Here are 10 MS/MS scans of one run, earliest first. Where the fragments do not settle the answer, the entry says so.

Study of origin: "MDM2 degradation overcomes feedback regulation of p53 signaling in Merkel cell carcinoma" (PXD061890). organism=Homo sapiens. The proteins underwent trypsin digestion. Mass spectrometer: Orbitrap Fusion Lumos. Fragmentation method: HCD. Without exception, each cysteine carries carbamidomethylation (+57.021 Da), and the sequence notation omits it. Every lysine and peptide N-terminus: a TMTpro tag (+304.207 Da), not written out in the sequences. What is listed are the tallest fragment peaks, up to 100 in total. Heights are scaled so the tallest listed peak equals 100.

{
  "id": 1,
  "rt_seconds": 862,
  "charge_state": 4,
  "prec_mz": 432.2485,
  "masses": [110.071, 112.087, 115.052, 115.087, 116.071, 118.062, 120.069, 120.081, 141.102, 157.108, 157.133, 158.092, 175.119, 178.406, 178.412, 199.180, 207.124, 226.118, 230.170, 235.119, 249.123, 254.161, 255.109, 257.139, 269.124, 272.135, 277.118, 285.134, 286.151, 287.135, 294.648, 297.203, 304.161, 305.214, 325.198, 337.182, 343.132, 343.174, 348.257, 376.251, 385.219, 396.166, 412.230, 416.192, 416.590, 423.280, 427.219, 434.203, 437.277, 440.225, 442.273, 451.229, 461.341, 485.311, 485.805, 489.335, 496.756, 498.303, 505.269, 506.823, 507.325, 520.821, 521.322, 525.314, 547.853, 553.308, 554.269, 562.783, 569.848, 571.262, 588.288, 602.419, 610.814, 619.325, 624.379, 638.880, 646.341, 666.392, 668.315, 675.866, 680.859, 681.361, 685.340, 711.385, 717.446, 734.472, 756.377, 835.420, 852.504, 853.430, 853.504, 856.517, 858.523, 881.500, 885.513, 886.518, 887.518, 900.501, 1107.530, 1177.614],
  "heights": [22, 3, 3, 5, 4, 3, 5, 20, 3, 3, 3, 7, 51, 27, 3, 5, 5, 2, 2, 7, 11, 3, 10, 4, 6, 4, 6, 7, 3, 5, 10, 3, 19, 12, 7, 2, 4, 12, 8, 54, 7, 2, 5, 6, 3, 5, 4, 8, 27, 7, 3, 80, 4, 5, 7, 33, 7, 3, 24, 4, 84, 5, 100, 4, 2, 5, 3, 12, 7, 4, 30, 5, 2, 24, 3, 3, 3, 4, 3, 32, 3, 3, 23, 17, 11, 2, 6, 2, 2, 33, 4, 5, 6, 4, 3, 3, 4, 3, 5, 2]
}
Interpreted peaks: 175.12 is y1+; 304.16 is y2+; 451.23 is y3+; 226.12 is y3++; 588.29 is y4+; 294.65 is y4++; 685.34 is y5+; 343.17 is y5++; 756.38 is y6+; 853.43 is y7+; 427.22 is y7++; 505.27 is y8++; 337.18 is y8+++; 562.78 is y9++; 619.33 is y10++; 675.87 is y11++; 376.25 is b1+; 489.34 is b2+; 602.42 is b3+; 717.45 is b4+; 437.28 is b5++; 485.81 is b6++; 521.32 is b7++; 569.85 is b8++; 157.11 is y1-H2O+; 158.09 is y1-NH3+; 286.15 is y2-H2O+; 287.14 is y2-NH3+; 434.20 is y3-NH3+; 571.26 is y4-NH3+; 668.32 is y5-NH3+; 835.42 is y7-H2O+; 496.76 is y8-NH3++; 1107.53 is y9-NH3+; 554.27 is y9-NH3++; 610.81 is y10-NH3++; 856.52 is b5-NH3+; 348.26 is a1+; 461.34 is a2+; 207.12 is PH-CO internal; 235.12 is PH internal; 249.12 is FE-CO internal; 254.16 is RP internal; 257.14 is HF-CO internal; 272.14 is DR internal; 277.12 is FE internal; 285.13 is HF internal; 325.20 is RPA internal; 385.22 is IDR internal; 440.23 is DRPA internal; 498.30 is LIDR internal; 110.07 is immonium H; 112.09 is immonium R-NH3; 120.08 is immonium F; 305.21 is cleaved tag
Likeliest peptide: ALIDRPAPHFER
Confidence: secure
Alternative assignments: none
Theoretical neutral mass: 1724.9647 Da; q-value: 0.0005; Protein match: Protein 4.1 (EPB41, P11171)

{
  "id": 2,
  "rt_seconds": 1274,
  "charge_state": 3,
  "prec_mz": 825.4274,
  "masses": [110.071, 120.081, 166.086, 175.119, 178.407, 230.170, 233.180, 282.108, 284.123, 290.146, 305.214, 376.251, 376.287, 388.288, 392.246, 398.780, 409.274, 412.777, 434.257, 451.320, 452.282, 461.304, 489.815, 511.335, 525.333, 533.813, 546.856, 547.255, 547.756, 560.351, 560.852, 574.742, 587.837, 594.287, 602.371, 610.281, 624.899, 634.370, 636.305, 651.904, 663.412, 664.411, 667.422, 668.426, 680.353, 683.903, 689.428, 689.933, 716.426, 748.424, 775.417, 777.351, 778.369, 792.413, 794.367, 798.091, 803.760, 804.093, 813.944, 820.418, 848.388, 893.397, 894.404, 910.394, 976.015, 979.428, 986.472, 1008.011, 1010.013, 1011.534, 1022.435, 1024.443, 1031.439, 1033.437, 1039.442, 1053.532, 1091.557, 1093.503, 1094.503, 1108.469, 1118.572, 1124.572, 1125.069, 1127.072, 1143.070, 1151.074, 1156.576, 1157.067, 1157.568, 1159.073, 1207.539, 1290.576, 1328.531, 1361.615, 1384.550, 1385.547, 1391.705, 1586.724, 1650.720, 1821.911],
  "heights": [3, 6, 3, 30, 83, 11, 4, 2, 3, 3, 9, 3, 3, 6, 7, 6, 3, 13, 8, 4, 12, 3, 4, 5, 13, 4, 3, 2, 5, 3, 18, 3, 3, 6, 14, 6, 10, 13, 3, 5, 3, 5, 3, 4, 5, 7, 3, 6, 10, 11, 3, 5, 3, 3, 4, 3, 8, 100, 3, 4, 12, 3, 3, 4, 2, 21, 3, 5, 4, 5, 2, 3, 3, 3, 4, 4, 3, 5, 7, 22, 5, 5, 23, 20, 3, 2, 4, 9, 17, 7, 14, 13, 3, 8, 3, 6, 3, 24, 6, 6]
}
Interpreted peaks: 175.12 is y1+; 290.15 is y2+; 777.35 is y7+; 848.39 is y8+; 979.43 is y9+; 1108.47 is y10+; 1207.54 is y11+; 1650.72 is y16+; 392.25 is b1+; 412.78 is b2++; 461.30 is b3++; 489.82 is b4++; 525.33 is b5++; 560.85 is b6++; 634.37 is b7++; 683.90 is b8++; 748.42 is b9++; 813.94 is b10++; 1008.01 is b14++; 1290.58 is y12-CH4SO+; 1361.62 is y13-CH4SO+; 1586.72 is y16-CH4SO+; 804.09 is prec-CH4SO+++; 305.21 is cleaved tag
Likeliest peptide: SKPGAAM(+15.99)VEMAD(-18.01)GYAVDR
Confidence: favoured
Alternative assignments: none

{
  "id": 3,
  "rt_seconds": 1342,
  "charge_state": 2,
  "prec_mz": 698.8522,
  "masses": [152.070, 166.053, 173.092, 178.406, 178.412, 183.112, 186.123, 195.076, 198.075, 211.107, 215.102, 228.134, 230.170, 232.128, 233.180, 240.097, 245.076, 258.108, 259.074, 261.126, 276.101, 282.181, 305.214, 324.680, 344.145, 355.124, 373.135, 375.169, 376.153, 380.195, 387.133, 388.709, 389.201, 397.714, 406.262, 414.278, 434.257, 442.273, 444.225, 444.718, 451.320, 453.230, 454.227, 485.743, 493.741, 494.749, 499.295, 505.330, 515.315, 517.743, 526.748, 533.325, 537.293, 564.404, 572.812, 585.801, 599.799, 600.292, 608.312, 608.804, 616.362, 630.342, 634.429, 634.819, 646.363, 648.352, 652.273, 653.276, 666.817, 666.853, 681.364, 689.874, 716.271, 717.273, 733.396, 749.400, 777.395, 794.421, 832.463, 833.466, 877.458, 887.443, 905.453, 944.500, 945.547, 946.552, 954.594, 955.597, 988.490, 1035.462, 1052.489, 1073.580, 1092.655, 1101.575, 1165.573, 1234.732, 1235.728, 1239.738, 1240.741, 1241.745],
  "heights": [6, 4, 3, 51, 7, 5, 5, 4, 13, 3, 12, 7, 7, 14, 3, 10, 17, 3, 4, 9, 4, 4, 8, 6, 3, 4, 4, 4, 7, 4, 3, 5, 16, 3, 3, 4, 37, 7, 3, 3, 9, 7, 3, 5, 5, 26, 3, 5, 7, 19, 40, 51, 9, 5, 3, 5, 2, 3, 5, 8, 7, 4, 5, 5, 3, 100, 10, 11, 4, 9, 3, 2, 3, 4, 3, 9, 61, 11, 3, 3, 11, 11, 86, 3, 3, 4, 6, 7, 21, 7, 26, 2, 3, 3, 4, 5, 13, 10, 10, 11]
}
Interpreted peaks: 232.13 is y2+; 434.26 is b1+; 533.33 is b2+; 648.35 is b3+; 777.40 is b4+; 905.45 is b5+; 1052.49 is b6+; 1165.57 is b7+; 215.10 is y2-NH3+; 515.32 is b2-H2O+; 630.34 is b3-H2O+; 887.44 is b5-H2O+; 988.49 is b6-CH4SO+; 1035.46 is b6-NH3+; 1101.58 is b7-CH4SO+; 406.26 is a1+; 505.33 is a2+; 749.40 is a4+; 877.46 is a5+; 666.85 is prec-CH4SO++; 228.13 is LN internal; 240.10 is EQ-H2O internal; 245.08 is DE internal; 258.11 is EQ internal; 261.13 is M(+15.99)L internal; 276.10 is QM(+15.99) internal; 344.15 is VDE internal; 355.12 is DEQ-H2O internal; 373.14 is DEQ internal; 375.17 is M(+15.99)LN internal; 305.21 is cleaved tag
Likeliest peptide: EVDEQM(+15.99)LNV
Confidence: secure
Alternative assignments: none
Theoretical neutral mass: 1395.6876 Da; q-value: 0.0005

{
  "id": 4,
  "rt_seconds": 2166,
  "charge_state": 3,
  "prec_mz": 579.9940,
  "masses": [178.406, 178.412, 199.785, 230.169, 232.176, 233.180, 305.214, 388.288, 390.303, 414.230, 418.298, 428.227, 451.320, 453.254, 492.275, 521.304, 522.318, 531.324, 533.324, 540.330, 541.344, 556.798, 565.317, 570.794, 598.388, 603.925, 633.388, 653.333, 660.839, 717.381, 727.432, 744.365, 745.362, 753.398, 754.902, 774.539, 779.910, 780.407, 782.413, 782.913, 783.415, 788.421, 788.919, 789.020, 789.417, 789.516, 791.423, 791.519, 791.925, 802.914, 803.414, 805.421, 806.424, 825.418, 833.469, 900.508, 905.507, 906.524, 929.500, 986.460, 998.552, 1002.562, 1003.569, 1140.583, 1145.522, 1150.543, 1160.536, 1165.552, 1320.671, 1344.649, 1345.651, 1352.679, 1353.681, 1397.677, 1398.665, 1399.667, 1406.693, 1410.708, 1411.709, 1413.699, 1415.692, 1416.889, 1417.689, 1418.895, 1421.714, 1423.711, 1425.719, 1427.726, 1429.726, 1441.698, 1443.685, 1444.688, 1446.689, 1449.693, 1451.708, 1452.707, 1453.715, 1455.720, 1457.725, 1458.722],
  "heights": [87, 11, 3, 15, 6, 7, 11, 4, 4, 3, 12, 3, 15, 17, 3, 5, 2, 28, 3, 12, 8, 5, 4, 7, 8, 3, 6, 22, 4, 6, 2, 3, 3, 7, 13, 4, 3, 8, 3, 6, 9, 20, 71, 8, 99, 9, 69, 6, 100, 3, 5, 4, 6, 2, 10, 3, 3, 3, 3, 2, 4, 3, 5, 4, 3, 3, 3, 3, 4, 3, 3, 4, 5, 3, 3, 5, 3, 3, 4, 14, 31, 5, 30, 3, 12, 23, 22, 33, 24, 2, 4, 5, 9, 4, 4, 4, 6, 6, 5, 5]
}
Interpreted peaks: no assignments
Likeliest peptide: unassigned

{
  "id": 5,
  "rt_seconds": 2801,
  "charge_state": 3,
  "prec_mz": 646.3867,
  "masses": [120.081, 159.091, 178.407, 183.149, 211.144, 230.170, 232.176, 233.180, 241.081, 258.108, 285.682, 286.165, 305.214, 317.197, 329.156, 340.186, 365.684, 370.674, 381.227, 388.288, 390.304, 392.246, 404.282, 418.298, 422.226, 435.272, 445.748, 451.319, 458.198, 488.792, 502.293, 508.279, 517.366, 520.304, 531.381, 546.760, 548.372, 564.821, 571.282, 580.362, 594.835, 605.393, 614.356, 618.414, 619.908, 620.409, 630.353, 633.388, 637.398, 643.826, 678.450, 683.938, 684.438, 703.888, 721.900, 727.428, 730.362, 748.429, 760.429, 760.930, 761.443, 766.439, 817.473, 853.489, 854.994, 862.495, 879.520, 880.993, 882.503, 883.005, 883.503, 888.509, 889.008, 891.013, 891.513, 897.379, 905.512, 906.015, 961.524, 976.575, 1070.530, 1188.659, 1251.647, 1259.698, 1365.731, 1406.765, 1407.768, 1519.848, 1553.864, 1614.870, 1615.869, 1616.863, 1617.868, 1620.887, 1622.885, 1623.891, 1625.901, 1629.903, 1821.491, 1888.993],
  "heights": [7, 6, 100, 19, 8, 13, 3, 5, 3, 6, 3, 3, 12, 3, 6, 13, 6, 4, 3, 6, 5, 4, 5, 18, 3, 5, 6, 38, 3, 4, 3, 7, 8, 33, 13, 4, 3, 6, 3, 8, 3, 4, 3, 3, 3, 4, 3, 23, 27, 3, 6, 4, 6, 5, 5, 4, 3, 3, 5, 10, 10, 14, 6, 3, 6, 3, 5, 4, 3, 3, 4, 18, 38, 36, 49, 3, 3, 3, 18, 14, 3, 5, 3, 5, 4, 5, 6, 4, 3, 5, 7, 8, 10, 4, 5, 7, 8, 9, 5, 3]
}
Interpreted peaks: 329.16 is y3+; 458.20 is y4+; 571.28 is y5+; 1188.66 is y8+; 594.84 is y8++; 1259.70 is y9+; 630.35 is y9++; 1406.77 is y10+; 703.89 is y10++; 1519.85 is y11+; 760.43 is y11++; 418.30 is b1+; 531.38 is b2+; 678.45 is b3+; 619.91 is b6++; 683.94 is b7++; 390.30 is a1+; 120.08 is immonium F; 305.21 is cleaved tag; 620.41 is b6++ M+1; 1407.77 is y10+ M+1
Likeliest peptide: LIFAGKQLED(-18.01)GR
Confidence: outside chance
Alternative assignments: none

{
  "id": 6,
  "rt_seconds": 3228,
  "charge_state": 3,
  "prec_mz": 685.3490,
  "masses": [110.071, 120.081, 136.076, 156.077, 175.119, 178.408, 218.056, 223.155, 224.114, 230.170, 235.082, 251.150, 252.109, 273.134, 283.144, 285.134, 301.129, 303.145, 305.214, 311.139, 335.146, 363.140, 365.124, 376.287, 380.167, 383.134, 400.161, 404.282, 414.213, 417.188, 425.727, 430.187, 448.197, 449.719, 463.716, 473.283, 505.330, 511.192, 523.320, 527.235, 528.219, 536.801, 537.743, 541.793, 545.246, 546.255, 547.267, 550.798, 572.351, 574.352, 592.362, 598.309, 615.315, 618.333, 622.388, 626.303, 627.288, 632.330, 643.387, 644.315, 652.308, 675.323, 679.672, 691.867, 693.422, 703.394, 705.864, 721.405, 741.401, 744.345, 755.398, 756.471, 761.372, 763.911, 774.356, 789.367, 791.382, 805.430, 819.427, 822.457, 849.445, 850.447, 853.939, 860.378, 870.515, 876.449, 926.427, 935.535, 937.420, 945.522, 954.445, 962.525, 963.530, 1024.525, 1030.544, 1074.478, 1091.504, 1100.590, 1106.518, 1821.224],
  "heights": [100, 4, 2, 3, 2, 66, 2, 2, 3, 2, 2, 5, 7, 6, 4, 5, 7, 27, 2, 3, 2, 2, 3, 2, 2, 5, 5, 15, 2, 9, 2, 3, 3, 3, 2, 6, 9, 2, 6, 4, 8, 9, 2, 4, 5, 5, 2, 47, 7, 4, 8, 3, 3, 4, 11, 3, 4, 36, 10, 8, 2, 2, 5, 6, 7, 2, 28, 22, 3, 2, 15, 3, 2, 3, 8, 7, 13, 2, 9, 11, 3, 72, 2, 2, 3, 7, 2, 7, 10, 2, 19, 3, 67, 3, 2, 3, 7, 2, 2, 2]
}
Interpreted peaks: 303.15 is y2+; 417.19 is y3+; 545.25 is y4+; 644.32 is y5+; 791.38 is y6+; 954.45 is y7+; 1091.50 is y8+; 546.26 is y8++; 404.28 is b1+; 505.33 is b2+; 592.36 is b3+; 721.41 is b4+; 850.45 is b5+; 963.53 is b6+; 1100.59 is b7+; 550.80 is b7++; 632.33 is b8++; 705.86 is b9++; 755.40 is b10++; 819.43 is b11++; 876.45 is b12++; 285.13 is y2-H2O+; 400.16 is y3-NH3+; 527.24 is y4-H2O+; 528.22 is y4-NH3+; 627.29 is y5-NH3+; 774.36 is y6-NH3+; 937.42 is y7-NH3+; 1074.48 is y8-NH3+; 537.74 is y8-NH3++; 574.35 is b3-H2O+; 703.39 is b4-H2O+; 945.52 is b6-H2O+; 541.79 is b7-H2O++; 376.29 is a1+; 822.46 is a5+; 935.54 is a6+; 679.67 is prec-NH3+++; 223.16 is LH-CO internal; 224.11 is NH-CO internal; 251.15 is LH internal; 252.11 is NH internal; 273.13 is HY-CO internal; 283.14 is YF-CO internal; 301.13 is HY internal; 311.14 is YF internal; 380.17 is QNH internal; 414.21 is LHY internal; 448.20 is HYF internal; 547.27 is HYFV internal; 110.07 is immonium H; 120.08 is immonium F; 136.08 is immonium Y; 305.21 is cleaved tag
Likeliest peptide: VTSEELHYFVQNHF
Confidence: secure
Alternative assignments: none
Theoretical neutral mass: 2053.0230 Da; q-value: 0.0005; Protein match: Cytochrome b-c1 complex subunit 2, mitochondrial (UQCRC2, P22695)

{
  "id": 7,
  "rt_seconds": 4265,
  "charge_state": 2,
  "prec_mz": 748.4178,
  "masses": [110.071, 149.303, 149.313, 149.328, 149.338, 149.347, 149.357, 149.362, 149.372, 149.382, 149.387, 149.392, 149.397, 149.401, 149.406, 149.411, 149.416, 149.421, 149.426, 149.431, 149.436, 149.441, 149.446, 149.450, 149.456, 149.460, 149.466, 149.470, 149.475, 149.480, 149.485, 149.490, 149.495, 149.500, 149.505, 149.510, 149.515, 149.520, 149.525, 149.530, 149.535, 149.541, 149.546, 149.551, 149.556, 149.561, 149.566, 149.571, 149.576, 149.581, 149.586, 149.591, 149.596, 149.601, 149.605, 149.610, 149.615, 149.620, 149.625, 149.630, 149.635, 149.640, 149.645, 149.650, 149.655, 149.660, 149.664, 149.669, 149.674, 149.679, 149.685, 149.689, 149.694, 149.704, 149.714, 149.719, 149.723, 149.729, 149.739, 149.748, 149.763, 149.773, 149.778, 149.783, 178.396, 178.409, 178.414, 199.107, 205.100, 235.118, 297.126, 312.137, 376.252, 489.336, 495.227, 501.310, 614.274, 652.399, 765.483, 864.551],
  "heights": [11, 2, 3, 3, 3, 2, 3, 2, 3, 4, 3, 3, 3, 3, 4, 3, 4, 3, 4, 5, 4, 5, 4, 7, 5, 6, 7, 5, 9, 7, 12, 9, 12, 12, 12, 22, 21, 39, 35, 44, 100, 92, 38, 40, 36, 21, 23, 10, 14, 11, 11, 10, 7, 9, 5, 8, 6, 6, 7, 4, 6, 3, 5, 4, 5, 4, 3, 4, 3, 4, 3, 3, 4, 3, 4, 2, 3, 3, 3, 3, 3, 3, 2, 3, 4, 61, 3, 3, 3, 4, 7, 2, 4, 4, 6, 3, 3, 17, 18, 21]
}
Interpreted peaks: 297.13 is y2+; 495.23 is y4+; 376.25 is b1+; 489.34 is b2+; 652.40 is b3+; 765.48 is b4+; 864.55 is b5+; 501.31 is b6++; 614.27 is y5-H2O+; 110.07 is immonium H
Likeliest peptide: ALYIVHPTMF
Confidence: uncertain
Alternative assignments: none

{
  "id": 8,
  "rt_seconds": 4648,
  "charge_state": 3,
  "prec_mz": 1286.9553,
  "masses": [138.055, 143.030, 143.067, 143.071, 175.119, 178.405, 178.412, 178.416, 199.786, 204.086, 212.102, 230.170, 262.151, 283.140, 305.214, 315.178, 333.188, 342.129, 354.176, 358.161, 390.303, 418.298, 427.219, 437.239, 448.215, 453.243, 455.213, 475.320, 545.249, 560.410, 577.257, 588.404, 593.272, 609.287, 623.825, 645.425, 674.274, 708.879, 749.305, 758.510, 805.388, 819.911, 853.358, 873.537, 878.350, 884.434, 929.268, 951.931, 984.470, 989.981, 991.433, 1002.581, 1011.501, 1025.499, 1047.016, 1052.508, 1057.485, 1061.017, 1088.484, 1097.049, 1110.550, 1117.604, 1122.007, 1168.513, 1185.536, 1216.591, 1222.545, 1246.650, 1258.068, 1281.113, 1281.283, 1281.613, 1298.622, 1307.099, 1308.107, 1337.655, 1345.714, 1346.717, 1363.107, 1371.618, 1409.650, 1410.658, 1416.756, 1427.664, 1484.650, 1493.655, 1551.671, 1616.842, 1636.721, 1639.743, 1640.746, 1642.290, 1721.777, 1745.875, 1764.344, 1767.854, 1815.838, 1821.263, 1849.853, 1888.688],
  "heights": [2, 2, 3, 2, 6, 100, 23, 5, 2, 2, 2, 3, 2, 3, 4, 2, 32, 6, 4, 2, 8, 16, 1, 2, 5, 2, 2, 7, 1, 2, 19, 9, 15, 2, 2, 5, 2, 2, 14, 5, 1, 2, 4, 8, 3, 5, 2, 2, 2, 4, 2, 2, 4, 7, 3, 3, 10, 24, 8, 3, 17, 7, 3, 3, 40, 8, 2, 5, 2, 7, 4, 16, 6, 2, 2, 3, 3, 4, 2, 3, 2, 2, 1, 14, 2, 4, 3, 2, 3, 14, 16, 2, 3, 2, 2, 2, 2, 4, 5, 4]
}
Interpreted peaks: no assignments
Likeliest peptide: unknown

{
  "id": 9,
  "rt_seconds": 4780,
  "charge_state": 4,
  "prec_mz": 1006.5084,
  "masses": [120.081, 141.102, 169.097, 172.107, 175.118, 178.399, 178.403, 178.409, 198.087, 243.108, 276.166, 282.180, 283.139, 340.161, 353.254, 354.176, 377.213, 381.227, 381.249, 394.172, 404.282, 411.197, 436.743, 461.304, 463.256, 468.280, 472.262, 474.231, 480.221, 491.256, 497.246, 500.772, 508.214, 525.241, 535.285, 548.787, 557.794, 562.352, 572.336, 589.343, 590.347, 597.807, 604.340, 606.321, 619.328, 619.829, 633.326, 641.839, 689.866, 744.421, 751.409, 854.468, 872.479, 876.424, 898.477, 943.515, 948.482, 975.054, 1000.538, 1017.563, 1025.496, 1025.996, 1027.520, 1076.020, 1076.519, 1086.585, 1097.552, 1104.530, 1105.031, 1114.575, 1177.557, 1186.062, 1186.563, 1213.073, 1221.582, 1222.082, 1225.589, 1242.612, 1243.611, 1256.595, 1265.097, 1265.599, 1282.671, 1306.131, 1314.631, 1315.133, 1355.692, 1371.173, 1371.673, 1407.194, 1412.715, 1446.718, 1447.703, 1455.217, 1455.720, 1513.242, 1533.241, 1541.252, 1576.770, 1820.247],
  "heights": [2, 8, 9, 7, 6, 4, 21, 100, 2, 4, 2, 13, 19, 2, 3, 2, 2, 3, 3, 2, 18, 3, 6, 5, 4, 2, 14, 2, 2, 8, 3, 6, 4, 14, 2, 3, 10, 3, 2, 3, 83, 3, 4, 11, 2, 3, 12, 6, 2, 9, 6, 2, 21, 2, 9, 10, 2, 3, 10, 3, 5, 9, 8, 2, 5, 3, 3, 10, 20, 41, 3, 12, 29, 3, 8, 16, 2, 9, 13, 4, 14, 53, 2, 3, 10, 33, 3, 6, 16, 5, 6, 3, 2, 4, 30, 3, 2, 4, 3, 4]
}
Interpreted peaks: 175.12 is y1+; 276.17 is y2+; 377.21 is y3+; 491.26 is y4+; 604.34 is y5+; 751.41 is y6+; 898.48 is y7+; 1027.52 is y8+; 1242.61 is y10+; 1355.69 is y11+; 1412.72 is y12+; 1025.50 is y19++; 1076.02 is y20++; 1104.53 is y21++; 1186.06 is y22++; 1221.58 is y23++; 1265.10 is y24++; 1314.63 is y25++; 1371.17 is y26++; 1455.22 is y28++; 404.28 is b1+; 461.30 is b2+; 590.35 is b3+; 744.42 is b5+; 872.48 is b6+; 943.52 is b7+; 1000.54 is b8+; 1114.58 is b9+; 1282.67 is b11+; 474.23 is y4-NH3+; 1225.59 is y10-NH3+; 1177.56 is y22-NH3++; 1213.07 is y23-NH3++; 572.34 is b3-H2O+; 854.47 is b6-H2O+; 1097.55 is b9-NH3+; 562.35 is a3+; 1086.59 is a9+; 243.11 is AGN internal; 282.18 is PAL internal; 283.14 is PGQ internal; 340.16 is AGNP internal; 354.18 is PGQA internal; 381.25 is PALV internal; 411.20 is PGQAG internal; 468.28 is PALVS internal; 525.24 is PGQAGN internal; 120.08 is immonium F; 1026.00 is y19++ M+1; 1076.52 is y20++ M+1; 1105.03 is y21++ M+1; 1186.56 is y22++ M+1; 1222.08 is y23++ M+1; 1243.61 is y10+ M+1; 1371.67 is y26++ M+1
Likeliest peptide: VGEPGQAGNPALVSAYGTGLEGGTTGIQSEFFINTTR with a sodium ion in place of a proton (+21.982 Da) (unlocalised)
Confidence: probable
Alternative assignments: none
Protein match: Filamin-B (FLNB, O75369)

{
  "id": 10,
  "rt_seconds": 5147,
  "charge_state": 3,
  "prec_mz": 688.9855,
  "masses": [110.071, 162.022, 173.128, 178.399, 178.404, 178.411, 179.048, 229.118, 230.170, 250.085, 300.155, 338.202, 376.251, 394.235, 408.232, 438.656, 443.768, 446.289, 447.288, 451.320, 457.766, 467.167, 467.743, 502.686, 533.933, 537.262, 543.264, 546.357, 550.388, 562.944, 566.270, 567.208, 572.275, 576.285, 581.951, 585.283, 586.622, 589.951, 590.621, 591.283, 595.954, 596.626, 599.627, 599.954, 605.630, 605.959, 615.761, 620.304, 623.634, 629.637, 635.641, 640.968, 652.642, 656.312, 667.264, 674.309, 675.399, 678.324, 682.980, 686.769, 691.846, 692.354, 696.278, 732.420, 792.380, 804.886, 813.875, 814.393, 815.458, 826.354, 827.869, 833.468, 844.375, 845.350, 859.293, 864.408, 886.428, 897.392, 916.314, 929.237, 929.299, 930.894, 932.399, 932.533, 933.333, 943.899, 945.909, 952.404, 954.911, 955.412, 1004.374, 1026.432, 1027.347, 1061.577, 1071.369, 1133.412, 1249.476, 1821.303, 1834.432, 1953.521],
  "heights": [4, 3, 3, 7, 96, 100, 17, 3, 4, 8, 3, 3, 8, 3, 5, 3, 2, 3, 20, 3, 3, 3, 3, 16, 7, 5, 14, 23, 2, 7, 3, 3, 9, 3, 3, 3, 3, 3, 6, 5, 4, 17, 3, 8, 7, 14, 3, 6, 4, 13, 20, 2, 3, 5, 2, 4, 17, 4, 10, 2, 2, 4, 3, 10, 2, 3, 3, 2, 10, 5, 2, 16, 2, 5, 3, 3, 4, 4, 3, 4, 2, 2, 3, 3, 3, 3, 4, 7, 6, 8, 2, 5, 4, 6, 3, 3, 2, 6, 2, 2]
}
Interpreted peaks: 179.05 is y1+; 250.09 is y2+; 933.33 is y9+; 1004.37 is y10+; 1133.41 is y11+; 376.25 is b1+; 447.29 is b2+; 546.36 is b3+; 675.40 is b4+; 732.42 is b5+; 833.47 is b6+; 932.53 is b7+; 1061.58 is b8+; 815.46 is b6-H2O+; 682.98 is prec-H2O+++; 300.16 is AVE internal
Likeliest peptide: AAVEGTVEAGATVESTAC and a calcium ion in place of two protons (+37.947 Da), position not fixed by the fragments
Confidence: probable
Alternative assignments: none
Protein match: Nuclear autoantigenic sperm protein (NASP, P49321)